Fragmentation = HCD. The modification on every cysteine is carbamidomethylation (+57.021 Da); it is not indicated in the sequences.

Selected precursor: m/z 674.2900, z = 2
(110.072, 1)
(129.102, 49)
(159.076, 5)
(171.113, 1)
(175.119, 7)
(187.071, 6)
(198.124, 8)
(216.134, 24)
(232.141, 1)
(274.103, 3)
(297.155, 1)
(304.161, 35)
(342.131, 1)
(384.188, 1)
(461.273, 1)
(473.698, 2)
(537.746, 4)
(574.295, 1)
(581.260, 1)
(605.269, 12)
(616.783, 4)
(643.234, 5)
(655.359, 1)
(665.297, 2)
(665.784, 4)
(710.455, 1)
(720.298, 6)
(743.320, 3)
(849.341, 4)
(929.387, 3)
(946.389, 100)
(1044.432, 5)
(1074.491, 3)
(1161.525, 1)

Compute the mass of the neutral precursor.
Subtract 1.00728 from the m/z and multiply the result by 2: 1346.565 Da.

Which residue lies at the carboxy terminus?
R (arginine).

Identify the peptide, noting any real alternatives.
- DASKPEDWDER (90%)

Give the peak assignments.
946.389 [y7+]; 304.161 [y2+]; 216.134 [internal-SK]; 605.269 [y4+]; 198.124 [internal-SK-H2O]; 175.119 [y1+]; 187.071 [b2+]; 720.298 [y5+]; 643.234 [internal-PEDWD]; 159.076 [a2+]; 1044.432 [b9+]; 849.341 [y6+]; 665.784 [parent-NH3++]; 616.783 [y10++]; 537.746 [y8++]; 743.320 [b7+]; 1074.491 [y8+]; 274.103 [b3+]; 929.387 [b8+]; 473.698 [y7++]; 665.297 [parent-H2O++]; 581.260 [y9++]; 342.131 [internal-PED]; 384.188 [b4-H2O+]; 1161.525 [y9+]

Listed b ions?
b2, b3, b7, b8 and b9.